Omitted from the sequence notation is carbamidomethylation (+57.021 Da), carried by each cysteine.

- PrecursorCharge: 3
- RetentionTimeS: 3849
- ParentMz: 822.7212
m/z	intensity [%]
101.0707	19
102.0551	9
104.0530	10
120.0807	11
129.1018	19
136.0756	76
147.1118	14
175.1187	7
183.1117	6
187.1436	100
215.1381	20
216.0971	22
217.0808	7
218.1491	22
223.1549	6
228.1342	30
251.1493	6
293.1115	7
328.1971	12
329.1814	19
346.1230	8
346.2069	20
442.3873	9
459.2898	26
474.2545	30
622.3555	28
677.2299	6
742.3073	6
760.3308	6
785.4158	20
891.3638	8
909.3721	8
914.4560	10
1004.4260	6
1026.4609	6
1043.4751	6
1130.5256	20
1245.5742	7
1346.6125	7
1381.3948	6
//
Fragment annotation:
* 147.1118 = y1
* 218.1491 = y2
* 346.2069 = y3
* 459.2898 = y4
* 622.3555 = y5
* 785.4158 = y6
* 914.4560 = y7
* 1130.5256 = y9
* 215.1381 = b2
* 329.1814 = b4
* 909.3721 = b10
* 129.1018 = y1-H2O
* 328.1971 = y3-H2O
* 891.3638 = b10-H2O
* 187.1436 = a2
* 216.0971 = internal-TN
* 217.0808 = internal-SE
* 228.1342 = internal-LGG
* 293.1115 = internal-EY
* 346.1230 = internal-SEE
* 101.0707 = imm. Q
* 102.0551 = imm. E
* 104.0530 = imm. M
* 136.0756 = imm. Y
Leading candidate: TLGGYGDGGMIVTNSEEYYLQAK [near certain]
Chemical formula: C108H164N26O38S
Theoretical neutral mass: 2465.1421 Da
Precursor mass error: -0.1 ppm
Explained intensity: 80%
Backbone bonds with an ion: 11 of 22
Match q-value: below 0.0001
Neutral mass: 2465.142 Da
Stretches of unproven order: T1-L2, Y5-M10, I11-N14, S15-E16

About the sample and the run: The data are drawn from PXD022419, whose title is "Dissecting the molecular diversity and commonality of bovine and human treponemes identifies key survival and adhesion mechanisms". enzyme=trypsin. Analysis was carried out on Q Exactive.